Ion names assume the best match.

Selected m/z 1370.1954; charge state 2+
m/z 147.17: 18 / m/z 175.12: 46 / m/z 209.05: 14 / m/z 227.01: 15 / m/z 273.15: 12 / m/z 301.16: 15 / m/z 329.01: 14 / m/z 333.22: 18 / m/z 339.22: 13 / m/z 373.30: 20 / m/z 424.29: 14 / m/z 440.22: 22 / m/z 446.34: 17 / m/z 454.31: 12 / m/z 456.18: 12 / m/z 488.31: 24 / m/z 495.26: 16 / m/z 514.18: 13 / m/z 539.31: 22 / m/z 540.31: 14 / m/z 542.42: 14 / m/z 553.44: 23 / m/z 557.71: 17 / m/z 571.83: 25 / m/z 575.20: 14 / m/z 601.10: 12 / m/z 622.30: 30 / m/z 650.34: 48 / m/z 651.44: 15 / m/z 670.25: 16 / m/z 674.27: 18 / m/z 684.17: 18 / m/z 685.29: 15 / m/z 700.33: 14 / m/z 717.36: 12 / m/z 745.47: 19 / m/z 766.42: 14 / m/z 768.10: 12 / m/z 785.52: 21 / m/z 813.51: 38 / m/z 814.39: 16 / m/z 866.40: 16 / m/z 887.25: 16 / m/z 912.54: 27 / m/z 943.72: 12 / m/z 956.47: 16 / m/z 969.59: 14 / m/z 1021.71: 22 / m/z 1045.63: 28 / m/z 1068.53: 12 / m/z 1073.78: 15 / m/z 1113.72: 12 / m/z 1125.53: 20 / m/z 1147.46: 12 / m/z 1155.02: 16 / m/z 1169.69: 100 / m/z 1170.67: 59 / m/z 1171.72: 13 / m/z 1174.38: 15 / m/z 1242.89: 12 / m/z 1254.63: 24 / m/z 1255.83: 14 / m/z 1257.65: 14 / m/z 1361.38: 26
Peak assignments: 175.12: y1 +R, 373.30: y3 +VV, 488.31: y4 +D, 745.47: y6 +EQ, 1068.53: y9 +PII, 1254.63: y11 +EG, 1045.63: y18++, 650.34: b7, 813.51: b8 +Y, 912.54: b9 +V, 1257.65: b12 +TED, 424.29: b5-H2O, 495.26: b6-H2O, 622.30: a7, 785.52: a8, 1125.53: y10 or b11-NH3, 1361.38: precursor-H2O++, 651.44: b7 13C, 814.39: b8 13C, 1255.83: y11 13C
Leading candidate: LVGATAHYVTEDLDEGPIIEQDVVR
Reliability: 99%
Other contenders: none
PTMs: none; Calculated monoisotopic mass: 2738.3763 Da; Mass error: -0.0 ppm; Cleavages seen: 10 of 24; From protein: Formyltetrahydrofolate deformylase (purU, I7FIK2); Species: Mycolicibacterium smegmatis; Precursor neutral mass: 2738.376 Da; Residues the ladder does not order: L1-H7, T10-D12, L13-D14, E15-G16, P17-I19, E20-Q21

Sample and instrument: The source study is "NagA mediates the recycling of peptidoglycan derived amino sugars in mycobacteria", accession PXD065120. Source organism: Mycolicibacterium smegmatis. Sample conditions: material: whole cells; medium: Middlebrook 7H9; time: mid-exponential phase (OD600 0.8); genotype: wild type. Digestion: trypsin. Spectra were acquired on Orbitrap Fusion. Low-resolution MS/MS; allow 0.5 m/z on fragment masses.